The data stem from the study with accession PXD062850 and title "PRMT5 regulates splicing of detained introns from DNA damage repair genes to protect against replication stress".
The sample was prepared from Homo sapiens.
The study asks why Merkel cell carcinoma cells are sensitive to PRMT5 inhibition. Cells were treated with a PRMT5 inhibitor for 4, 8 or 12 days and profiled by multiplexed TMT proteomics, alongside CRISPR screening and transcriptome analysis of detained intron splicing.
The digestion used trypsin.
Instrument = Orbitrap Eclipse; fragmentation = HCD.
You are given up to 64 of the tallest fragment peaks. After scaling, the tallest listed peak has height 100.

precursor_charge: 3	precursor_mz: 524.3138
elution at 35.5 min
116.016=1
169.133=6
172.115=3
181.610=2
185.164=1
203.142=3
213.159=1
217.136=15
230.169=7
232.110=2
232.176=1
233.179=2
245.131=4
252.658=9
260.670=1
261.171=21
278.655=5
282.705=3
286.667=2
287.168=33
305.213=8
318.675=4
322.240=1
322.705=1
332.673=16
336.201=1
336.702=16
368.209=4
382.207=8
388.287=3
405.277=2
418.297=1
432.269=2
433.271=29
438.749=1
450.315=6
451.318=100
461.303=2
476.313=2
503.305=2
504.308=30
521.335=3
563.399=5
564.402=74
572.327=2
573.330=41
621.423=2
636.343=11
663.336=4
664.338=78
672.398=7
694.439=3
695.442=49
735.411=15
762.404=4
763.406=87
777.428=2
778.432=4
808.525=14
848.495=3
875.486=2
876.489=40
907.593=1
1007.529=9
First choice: (tmtpro)-QAC(cam)VLMIK(tmtpro)
Assignment confidence: 0.99
Mods: a TMTpro tag on the N-terminus, carbamidomethylation on C3 and a TMTpro tag on K8 | Error: -2.3 ppm | Species: Homo sapiens | Order taken from the database: none
Ions assigned:
116.016=1 = unknown
169.133=6 = unknown
172.115=3 = unknown
181.610=2 = unknown
185.164=1 = internal VL-CO
203.142=3 = unknown
213.159=1 = internal VL
217.136=15 = internal LM-CO
230.169=7 = unknown
232.110=2 = unknown
232.176=1 = unknown
233.179=2 = unknown
245.131=4 = internal LM
252.658=9 = unknown
260.670=1 = unknown
261.171=21 = unknown
278.655=5 = unknown
282.705=3 = y(2)²⁺
286.667=2 = unknown
287.168=33 = unknown
305.213=8 = whole tag
318.675=4 = unknown
322.240=1 = unknown
322.705=1 = unknown
332.673=16 = unknown
336.201=1 = unknown
336.702=16 = unknown
368.209=4 = unknown
382.207=8 = unknown
388.287=3 = unknown
405.277=2 = a(1)
418.297=1 = unknown
432.269=2 = unknown
433.271=29 = b(1)
438.749=1 = unknown
450.315=6 = unknown
451.318=100 = y(1)
461.303=2 = unknown
476.313=2 = a(2)
503.305=2 = unknown
504.308=30 = b(2)
521.335=3 = unknown
563.399=5 = unknown
564.402=74 = y(2)
572.327=2 = unknown
573.330=41 = unknown
621.423=2 = unknown
636.343=11 = a(3)
663.336=4 = unknown
664.338=78 = b(3)
672.398=7 = unknown
694.439=3 = unknown
695.442=49 = y(3)
735.411=15 = a(4)
762.404=4 = unknown
763.406=87 = b(4)
777.428=2 = unknown
778.432=4 = unknown
808.525=14 = y(4)
848.495=3 = a(5)
875.486=2 = unknown
876.489=40 = b(5)
907.593=1 = y(5)
1007.529=9 = b(6)